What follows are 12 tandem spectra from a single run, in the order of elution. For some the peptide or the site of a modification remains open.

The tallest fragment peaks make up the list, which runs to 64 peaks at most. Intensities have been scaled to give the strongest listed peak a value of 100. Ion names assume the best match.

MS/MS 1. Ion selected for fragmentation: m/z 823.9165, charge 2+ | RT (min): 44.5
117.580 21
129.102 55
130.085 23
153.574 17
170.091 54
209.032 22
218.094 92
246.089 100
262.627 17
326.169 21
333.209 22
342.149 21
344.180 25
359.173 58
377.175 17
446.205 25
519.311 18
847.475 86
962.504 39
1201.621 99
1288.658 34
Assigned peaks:
129.102	y1-H2O
130.085	y1-NH3
218.094	a2
246.089	b2
342.149	b3-NH3
359.173	b3
446.205	b4
847.475	y7
962.504	y8
1201.621	y11
1288.658	y12
Proposed sequence: NMLSPAAN(deam)FQARPTK, probable
Calculated mass: 1645.8246 Da
Residues the ladder does not order: N1-M2, P5-A7, F9-K15

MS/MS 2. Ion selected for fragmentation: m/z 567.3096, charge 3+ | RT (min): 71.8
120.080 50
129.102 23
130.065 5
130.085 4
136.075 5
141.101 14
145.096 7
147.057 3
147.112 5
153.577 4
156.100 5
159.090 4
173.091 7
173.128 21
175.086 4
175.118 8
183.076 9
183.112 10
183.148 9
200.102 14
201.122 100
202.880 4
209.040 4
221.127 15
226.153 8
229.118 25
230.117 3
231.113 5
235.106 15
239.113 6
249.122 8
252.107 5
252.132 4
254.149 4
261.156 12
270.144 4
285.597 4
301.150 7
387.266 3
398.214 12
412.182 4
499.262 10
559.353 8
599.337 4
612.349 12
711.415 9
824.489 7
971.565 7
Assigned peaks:
120.080	imm F
129.102	y1-H2O
130.085	y1-NH3
145.096	int. TA-CO
147.112	y1
173.091	int. TA
200.102	int. AQ
201.122	a2
229.118	b2
239.113	int. TH
252.107	int. HN
261.156	y2
301.150	int. AQT
398.214	y3
499.262	y4
612.349	y5
711.415	y6
824.489	y7
971.565	y8
Proposed sequence: DLAQTAQFLVITHNK with an M+1 precursor, secure
Calculated mass: 1697.9101 Da
Residues the ladder does not order: D1-L2, A3-Q7

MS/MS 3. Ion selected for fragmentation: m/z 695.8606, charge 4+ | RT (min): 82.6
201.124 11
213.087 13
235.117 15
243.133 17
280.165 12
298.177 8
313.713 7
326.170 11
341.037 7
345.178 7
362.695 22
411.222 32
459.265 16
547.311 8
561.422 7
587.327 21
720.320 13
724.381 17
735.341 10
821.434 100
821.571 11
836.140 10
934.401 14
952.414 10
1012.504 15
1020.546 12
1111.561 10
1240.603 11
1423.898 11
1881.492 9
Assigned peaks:
213.087	b2-H2O
235.117	int. PH
243.133	int. LE
326.170	b3-H2O
362.695	y6(2+)
411.222	y7(2+)
459.265	y4
587.327	y5
724.381	y6
821.434	y7
Proposed sequence: ETLEVNGLRVEDLDLYVPHQANVR with an M+1 precursor, outside chance; ETLEVN(deam)GLRVEDLDLYVPHQANVR, outside chance
The 1 Da shift has two readings: isotope or deamidation.

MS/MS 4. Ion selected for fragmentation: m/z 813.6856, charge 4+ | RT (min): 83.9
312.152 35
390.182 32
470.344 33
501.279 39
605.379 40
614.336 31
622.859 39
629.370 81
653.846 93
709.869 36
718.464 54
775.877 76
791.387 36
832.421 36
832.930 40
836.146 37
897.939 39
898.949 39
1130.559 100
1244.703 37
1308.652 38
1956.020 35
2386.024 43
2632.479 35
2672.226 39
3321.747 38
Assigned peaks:
501.279	y4
605.379	b6
614.336	b12-NH3(2+)
622.859	b12(2+)
629.370	y5
653.846	y11(2+)
709.869	y12-NH3(2+)
718.464	b7
775.877	y13(2+)
832.421	y14(2+)
832.930	y14(2+)+i
897.939	y15(2+)
1244.703	b12
Proposed sequence: VALAHLLLSNPDVLMLDEPTNHLDKPTQR with an M+1 precursor, probable
Calculated mass: 3249.7180 Da
Residues the ladder does not order: V1-L6, L8-D12, V13-L14, D17-E18, P19-D24, P26-R29

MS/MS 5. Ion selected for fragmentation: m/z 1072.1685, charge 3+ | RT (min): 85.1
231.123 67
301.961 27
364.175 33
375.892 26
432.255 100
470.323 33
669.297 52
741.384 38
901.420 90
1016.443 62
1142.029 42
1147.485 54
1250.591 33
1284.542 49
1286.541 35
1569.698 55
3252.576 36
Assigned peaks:
432.255	y4
669.297	b5-H2O
741.384	y7
901.420	y8
1016.443	y9
1142.029	y19(2+)
1147.485	y10
1284.542	y11
1569.698	y13
Proposed sequence: EYEKHPFPFQQ(deam)LVWVHMDC(cam)PPDGSLR with an M+1 precursor, outside chance; EYEKHPFPFQ(deam)QLVWVHMDC(cam)PPDGSLR with an M+1 precursor, outside chance; EYEKHPFPFQQLVWVHMDC(cam)PPDGSLR with an M+2 precursor, outside chance
The 1 Da shift has two readings: isotope or deamidation.

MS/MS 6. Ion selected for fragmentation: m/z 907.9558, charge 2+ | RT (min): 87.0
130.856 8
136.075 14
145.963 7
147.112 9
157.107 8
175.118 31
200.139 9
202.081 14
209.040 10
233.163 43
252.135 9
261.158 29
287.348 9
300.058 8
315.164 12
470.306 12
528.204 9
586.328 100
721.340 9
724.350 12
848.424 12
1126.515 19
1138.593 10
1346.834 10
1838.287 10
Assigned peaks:
136.075	imm Y
157.107	y1-H2O
175.118	y1
200.139	int. AK
202.081	int. SN
233.163	a2
261.158	b2
315.164	int. LSN
586.328	y5
848.424	y7
1126.515	y9
Proposed sequence: FLLSNLYDFDPAKDR with an M+1 precursor, probable
Calculated mass: 1812.9046 Da
Residues the ladder does not order: F1-L2, L3-L6, Y7-D8, F9-D10, P11-D14

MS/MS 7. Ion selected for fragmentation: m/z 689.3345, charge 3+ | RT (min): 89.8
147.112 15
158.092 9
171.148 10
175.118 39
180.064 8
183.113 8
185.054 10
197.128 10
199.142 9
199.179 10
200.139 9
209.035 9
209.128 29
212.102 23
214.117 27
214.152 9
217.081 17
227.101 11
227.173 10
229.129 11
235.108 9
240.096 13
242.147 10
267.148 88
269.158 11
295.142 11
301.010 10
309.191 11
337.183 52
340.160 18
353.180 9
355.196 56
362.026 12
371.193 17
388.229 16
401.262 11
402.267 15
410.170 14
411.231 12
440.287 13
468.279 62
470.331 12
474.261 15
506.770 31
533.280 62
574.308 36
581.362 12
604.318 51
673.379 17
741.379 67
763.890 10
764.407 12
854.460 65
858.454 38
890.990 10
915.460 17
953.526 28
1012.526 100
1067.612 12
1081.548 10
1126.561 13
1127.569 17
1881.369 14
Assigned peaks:
158.092	y1-NH3
175.118	y1
267.148	y5(2+)
295.142	b2
371.193	y7(2+)
410.170	b3
533.280	y5
604.318	y6
741.379	y7
763.890	y15(2+)
854.460	y8
953.526	y9
Proposed sequence: FFDESGGMQLVLHAPFGGR with an M+1 precursor, secure
Calculated mass: 2063.9887 Da
Residues the ladder does not order: S5-L10, P15-G18

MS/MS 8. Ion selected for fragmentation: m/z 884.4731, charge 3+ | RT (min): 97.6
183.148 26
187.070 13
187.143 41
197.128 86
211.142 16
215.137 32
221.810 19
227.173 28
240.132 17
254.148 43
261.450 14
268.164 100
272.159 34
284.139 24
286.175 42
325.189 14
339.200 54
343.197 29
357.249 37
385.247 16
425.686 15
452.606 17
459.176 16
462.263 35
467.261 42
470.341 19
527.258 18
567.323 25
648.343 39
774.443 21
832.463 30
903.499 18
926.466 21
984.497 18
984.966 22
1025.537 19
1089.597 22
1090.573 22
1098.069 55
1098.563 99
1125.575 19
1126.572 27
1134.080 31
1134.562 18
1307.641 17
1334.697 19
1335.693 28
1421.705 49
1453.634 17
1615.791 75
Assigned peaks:
183.148	int. PL-CO
187.143	a2
197.128	b2-H2O
211.142	int. PL
215.137	b2
254.148	int. TAV-H2O
268.164	b3-H2O
272.159	int. TAV
286.175	b3
339.200	int. PLQ
343.197	int. TAVA
357.249	a4
385.247	b4
462.263	y4
467.261	int. PLQQ
648.343	y5
832.463	y7
903.499	y8
984.497	y18-NH3(2+)
1089.597	y9
1098.069	y20(2+)
1098.563	y20(2+)+i
1334.697	y12
1335.693	y12+i
1421.705	y13
1615.791	y15
Proposed sequence: LTAVAPLQQIGHSSGTWAALWSTVR with an M+1 precursor, probable
Calculated mass: 2649.4027 Da
Residues the ladder does not order: L1-T2, P6-I10, G11-H12, S14-T16, A19-L20, S22-R25

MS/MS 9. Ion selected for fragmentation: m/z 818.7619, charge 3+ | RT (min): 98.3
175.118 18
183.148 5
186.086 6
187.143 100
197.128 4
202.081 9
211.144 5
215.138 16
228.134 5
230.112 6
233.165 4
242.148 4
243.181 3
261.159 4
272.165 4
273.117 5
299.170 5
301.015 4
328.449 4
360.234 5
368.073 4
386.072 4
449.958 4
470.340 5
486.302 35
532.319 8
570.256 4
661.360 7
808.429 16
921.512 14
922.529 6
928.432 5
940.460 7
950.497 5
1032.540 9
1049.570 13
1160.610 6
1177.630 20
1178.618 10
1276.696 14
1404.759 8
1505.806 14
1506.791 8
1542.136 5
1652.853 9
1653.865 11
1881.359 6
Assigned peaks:
175.118	y1
186.086	int. GQ
187.143	a2
197.128	b2-H2O
202.081	int. SN
215.138	b2
228.134	int. QV
230.112	int. TQ
233.165	int. LF-CO
242.148	int. QL
261.159	int. LF
273.117	int. SGQ
299.170	int. GQL
360.234	y3
532.319	y5
661.360	y6
808.429	y7
921.512	y8
1032.540	y9-NH3
1049.570	y9
1160.610	y10-NH3
1177.630	y10
1276.696	y11
1404.759	y12
1505.806	y13
Proposed sequence: TISNSGQLFTQVQQLFETAGKR with an M+1 precursor, secure
Calculated mass: 2452.2710 Da
Residues the ladder does not order: T1-I2, S3-F9, T18-A19, G20-K21

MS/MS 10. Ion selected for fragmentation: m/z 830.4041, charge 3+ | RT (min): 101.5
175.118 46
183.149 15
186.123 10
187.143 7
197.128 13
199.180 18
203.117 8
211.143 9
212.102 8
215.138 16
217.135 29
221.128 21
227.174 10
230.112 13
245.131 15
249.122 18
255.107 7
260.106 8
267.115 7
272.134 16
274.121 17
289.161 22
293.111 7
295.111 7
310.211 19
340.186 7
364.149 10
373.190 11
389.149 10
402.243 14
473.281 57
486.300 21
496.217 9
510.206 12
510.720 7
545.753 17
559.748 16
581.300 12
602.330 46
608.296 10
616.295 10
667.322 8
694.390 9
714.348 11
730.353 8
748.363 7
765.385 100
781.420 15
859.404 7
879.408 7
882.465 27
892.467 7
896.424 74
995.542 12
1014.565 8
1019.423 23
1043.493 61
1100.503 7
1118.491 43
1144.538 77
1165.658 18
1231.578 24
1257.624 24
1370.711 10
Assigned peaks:
175.118	y1
187.143	int. IT-CO
197.128	int. IT-H2O
199.180	int. LI-CO
215.138	int. IT
217.135	a2
221.128	int. TF-CO
227.174	int. LI
245.131	b2
249.122	int. TF
260.106	int. MQ
267.115	int. MY-CO
272.134	y2-NH3
289.161	y2
293.111	int. YE
295.111	int. MY
364.149	int. YEA
373.190	b3
389.149	int. C(cam)EV
402.243	y3
473.281	y4
559.748	b9(2+)
616.295	b10(2+)
714.348	b12-H2O(2+)
730.353	b6
748.363	y6-NH3
765.385	y6
896.424	y7
1019.423	b8
1043.493	y8
1118.491	b9
1144.538	y9
1231.578	b10
1257.624	y10
1370.711	y11
Proposed sequence: LMQNDKC(cam)EVLITFMYEAINR with an M+1 precursor, secure
Calculated mass: 2487.1960 Da
Residues the ladder does not order: L1-M2, N4-K6, C7-E8, Y15-E16

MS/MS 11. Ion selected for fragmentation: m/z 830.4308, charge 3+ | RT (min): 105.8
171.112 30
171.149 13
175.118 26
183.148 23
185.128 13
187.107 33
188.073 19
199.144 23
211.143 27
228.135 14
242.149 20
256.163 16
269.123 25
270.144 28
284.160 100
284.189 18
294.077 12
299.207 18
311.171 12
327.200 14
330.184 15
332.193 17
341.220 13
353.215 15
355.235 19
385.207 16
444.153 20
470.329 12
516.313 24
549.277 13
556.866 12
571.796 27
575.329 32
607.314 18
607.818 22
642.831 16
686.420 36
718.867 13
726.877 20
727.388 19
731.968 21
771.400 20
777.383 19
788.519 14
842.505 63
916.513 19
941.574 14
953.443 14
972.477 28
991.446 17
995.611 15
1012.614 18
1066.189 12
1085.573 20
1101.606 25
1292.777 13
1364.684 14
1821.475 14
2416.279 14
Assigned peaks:
171.149	a2
187.107	y2
199.144	b2
242.149	int. LGA
256.163	int. AAL
270.144	int. TPA
284.160	y3
327.200	int. AAAL
330.184	b3
341.220	int. GLLG
355.235	int. LLGA
385.207	y4
972.477	b9
1085.573	b10
Proposed sequence: VVMNQETGLLGAASVAAALAAYTPAP with an M+3 precursor, probable
Calculated mass: 2485.2887 Da
Residues the ladder does not order: N4-L9, G11-Y22, A25-P26

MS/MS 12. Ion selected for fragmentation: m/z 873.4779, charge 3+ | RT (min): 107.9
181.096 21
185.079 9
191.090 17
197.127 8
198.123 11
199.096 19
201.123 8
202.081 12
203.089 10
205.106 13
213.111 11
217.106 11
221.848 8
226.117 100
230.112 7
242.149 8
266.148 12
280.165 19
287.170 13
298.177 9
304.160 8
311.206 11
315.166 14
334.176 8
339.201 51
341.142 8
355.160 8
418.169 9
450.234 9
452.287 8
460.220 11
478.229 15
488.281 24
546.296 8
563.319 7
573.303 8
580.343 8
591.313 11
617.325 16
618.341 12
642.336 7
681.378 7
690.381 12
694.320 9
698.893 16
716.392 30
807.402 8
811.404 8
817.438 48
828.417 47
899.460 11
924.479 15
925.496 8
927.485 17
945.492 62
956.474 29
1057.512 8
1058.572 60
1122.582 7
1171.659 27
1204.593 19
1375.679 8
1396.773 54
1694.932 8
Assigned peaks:
197.127	int. VP
198.123	int. PQ-CO
201.123	int. LS
202.081	b3
226.117	int. PQ
230.112	int. QT
242.149	int. QI
280.165	int. VPT-H2O
287.170	a4
298.177	int. VPT
304.160	y2
315.166	b4
334.176	int. GLY
339.201	int. PQI
450.234	a5
452.287	int. PQII
460.220	b5-H2O
478.229	b5
488.281	y4
563.319	a6
573.303	b6-H2O
580.343	int. PQIIQ
591.313	b6
617.325	y5
690.381	y12-NH3(2+)
698.893	y12(2+)
716.392	y6
807.402	b8-H2O
817.438	y7
924.479	b9
927.485	y8-H2O
945.492	y8
1058.572	y9
1122.582	b11
1171.659	y10
1396.773	y12
Proposed sequence: SGGLYLSFVPTVPQIIQTVEALER with an M+1 precursor, secure
Calculated mass: 2616.4163 Da
Residues the ladder does not order: S1-G3, S7-V9, P10-T11, P13-Q14, A21-L22, E23-R24

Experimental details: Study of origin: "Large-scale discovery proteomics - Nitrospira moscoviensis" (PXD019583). Species of origin: Nitrospira moscoviensis. The enzyme used for digestion was trypsin. The mass spectrometer was Q Exactive.